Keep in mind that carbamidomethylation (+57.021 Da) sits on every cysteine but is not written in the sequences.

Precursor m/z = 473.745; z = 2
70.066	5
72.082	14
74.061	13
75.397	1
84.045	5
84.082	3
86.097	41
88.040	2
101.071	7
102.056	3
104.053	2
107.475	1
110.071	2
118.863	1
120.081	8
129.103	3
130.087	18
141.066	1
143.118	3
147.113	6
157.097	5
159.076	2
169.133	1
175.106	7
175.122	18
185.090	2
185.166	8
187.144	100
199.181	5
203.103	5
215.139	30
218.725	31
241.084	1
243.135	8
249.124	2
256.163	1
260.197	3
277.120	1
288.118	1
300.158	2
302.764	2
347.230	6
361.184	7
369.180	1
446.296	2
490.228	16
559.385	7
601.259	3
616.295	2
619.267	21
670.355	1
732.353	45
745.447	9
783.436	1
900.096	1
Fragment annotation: a1 74.061, imm E-H2O 84.045, imm L/I 86.097, imm D 88.040, imm E 102.056, y1 175.122, a2 187.144, b2 215.139, int LE 243.135, y3 361.184, y4 490.228, y5-H2O 601.259, y5 619.267, y6 732.353
Best candidate: TLLEQ(+0.98)ADR
Confidence in the match: near certain, 99%
Formula: C39H67N11O16
Theoretical neutral mass: 945.4767 Da
Bonds covered: 5 of 7
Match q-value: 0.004
Order not fixed by the main ion series: T1-L2, A6-D7

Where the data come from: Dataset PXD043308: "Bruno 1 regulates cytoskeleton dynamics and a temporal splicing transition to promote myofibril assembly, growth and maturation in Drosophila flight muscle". The sample analysed here came from Drosophila melanogaster. Conditions of this sample: material: flight muscle. Proteolytic enzyme: trypsin. Data were collected with HCD fragmentation on Q Exactive HF.